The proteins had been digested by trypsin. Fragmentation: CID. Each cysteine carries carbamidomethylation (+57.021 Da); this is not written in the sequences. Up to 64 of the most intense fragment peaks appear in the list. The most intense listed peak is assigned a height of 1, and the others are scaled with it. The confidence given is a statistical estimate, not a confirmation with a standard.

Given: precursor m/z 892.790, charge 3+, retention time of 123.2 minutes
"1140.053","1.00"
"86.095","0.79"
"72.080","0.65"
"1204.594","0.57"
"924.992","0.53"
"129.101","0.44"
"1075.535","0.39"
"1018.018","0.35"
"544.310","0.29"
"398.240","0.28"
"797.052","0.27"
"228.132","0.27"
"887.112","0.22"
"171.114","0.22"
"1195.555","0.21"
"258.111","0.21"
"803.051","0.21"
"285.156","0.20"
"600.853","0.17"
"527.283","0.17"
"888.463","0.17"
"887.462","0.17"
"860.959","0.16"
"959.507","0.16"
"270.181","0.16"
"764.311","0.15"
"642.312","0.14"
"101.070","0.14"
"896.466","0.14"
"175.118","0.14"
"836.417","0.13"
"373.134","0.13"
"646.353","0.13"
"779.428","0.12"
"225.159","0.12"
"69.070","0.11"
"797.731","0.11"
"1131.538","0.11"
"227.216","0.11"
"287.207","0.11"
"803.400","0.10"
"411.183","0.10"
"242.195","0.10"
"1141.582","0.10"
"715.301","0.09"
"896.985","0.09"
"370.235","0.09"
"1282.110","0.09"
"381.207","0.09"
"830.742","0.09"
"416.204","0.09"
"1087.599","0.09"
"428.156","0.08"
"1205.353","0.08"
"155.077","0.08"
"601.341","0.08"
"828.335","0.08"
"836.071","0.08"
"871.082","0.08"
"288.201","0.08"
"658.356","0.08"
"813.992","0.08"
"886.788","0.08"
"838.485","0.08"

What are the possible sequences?
IGVQEDWGAYIEDLKAEITEQLR [99%]

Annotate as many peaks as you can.
immonium V at 72.080 | immonium L/I at 86.095 | immonium Q at 101.070 | b2 at 171.114 | y1 at 175.118 | internal VQ at 228.132 | b3 at 270.181 | internal GVQ at 285.156 | y2 at 288.201 | internal QED at 373.134 | b4-NH3 at 381.207 | b4 at 398.240 | b5 at 527.283 | y9++ at 544.310 | y10++ at 600.853 | b6 at 642.312 | y5 at 646.353 | y11++ at 658.356 | y13++ at 779.428 | y14++ at 860.959 | precursor-H2O+++ at 886.788 | precursor-NH3+++ at 887.112 | y15-H2O++ at 887.462 | y7 at 888.463 | y15++ at 896.466 | y16++ at 924.992 | y8 at 959.507 | y17++ at 1018.018 | y18++ at 1075.535 | y9 at 1087.599 | y19-NH3++ at 1131.538 | y19++ at 1140.053

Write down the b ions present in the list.
b2, b3, b4, b5 and b6.

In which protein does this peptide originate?
A-type ATP synthase subunit A (atpA, I3R1D1), residues 561 to 583.

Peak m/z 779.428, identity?
The signal at m/z 779.428 is annotated y13++: the last 13 residues (IEDLKAEITEQLR), charge 2+.